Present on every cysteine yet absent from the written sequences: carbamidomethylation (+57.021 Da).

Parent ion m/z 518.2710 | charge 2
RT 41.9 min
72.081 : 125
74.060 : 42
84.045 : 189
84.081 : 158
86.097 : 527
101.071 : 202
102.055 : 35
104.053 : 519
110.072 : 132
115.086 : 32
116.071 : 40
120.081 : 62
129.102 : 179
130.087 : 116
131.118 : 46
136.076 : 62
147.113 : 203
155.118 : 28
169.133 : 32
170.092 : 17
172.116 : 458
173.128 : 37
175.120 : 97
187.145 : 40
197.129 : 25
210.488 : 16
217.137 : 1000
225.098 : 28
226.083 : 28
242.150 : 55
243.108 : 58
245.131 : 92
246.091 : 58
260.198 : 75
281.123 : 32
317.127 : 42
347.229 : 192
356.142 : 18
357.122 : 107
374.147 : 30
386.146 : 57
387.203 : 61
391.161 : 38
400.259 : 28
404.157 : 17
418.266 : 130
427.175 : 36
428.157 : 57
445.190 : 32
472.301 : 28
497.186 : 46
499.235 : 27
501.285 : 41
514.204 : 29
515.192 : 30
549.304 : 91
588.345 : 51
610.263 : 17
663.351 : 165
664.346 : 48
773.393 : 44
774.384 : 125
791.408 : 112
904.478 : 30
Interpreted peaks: 147.113: y1; 260.198: y2; 347.229: y3; 418.266: y4; 549.304: y5; 663.351: y6; 791.408: y7; 245.131: b2; 129.102: y1-H2O; 130.087: y1-NH3; 400.259: y4-H2O; 773.393: y7-H2O; 774.384: y7-NH3; 387.203: y7-H2O++; 217.137: a2; 242.150: int LQ; 243.108: int QN; 246.091: int NM; 317.127: int NMA; 374.147: int QNM; 404.157: int NMAS; 445.190: int QNMA; 84.045: immonium Q-NH3; 84.081: immonium K-NH3; 86.097: immonium L/I; 101.071: immonium Q; 104.053: immonium M
Candidate: MLQNMASIK, probability 99%
PTMs: none
Theoretical neutral mass: 1034.5253 Da
Matched intensity: 68%
Backbone bonds with an ion: 7 of 8
Measured neutral mass: 1034.527 Da
Residues whose order the peaks leave open: M1-L2

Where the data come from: The protease here was trypsin. Acquired on Q Exactive.